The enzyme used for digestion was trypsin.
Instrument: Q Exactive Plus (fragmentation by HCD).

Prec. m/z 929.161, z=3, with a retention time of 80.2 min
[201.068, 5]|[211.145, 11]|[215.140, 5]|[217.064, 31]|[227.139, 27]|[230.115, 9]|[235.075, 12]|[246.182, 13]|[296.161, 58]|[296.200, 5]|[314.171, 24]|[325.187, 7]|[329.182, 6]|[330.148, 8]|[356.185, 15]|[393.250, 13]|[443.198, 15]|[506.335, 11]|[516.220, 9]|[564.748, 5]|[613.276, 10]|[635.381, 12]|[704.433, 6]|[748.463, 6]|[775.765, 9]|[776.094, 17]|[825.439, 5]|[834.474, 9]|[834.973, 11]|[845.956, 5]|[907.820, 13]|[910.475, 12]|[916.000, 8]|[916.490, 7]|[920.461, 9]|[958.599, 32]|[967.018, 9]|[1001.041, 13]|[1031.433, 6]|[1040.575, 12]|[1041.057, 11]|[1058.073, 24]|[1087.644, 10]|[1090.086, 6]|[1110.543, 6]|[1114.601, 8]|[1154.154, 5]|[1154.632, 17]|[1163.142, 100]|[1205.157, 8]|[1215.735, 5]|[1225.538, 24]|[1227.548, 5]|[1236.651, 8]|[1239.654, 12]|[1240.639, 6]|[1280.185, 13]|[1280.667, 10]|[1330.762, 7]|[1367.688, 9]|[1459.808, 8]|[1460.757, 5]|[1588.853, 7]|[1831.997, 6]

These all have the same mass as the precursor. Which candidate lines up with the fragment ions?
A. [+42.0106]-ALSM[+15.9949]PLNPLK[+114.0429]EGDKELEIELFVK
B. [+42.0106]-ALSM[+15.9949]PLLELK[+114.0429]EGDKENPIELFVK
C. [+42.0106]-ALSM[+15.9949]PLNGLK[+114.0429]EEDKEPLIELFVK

C; [+42.0106]-ALSM[+15.9949]PLNGLK[+114.0429]EEDKEPLIELFVK. Matches among the b and y ions: 13 for A, 12 for B and 19 for C.

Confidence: 99%
Matched peaks:
ion	m/z
PL internal	211.145
SM[+15.9949]-H2O internal	217.064
b2	227.139
SM[+15.9949] internal	235.075
y2	246.182
b3-H2O	296.161
b3	314.171
PLN internal	325.187
y3	393.250
b4-H2O	443.198
y4	506.335
y5	635.381
y6	748.463
y14(2+)	916.000
y8	958.599
y16(2+)	1001.041
y17(2+)	1058.073
y9	1087.644
y19-NH3(2+)	1154.632
y19(2+)	1163.142
y10	1215.735
y20(2+)	1236.651
y21(2+)	1280.185
y11	1330.762
y12	1459.808
y13	1588.853